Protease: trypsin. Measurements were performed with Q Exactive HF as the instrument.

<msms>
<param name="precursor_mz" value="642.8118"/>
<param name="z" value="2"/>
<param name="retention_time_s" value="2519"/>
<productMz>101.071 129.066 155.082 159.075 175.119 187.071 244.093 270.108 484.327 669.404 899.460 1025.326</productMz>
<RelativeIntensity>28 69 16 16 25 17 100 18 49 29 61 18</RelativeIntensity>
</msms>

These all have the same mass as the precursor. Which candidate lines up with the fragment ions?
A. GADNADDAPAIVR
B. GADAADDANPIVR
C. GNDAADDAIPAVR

Option B. Match counts for b and y ions: 3 for A, 6 for B and 1 for C.

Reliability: near certain, 99%
Fragment matches: 101.07 [a2], 129.07 [b2], 175.12 [y1], 187.07 [int(AD)], 244.09 [b3], 484.33 [y4], 669.40 [y6], 899.46 [y8]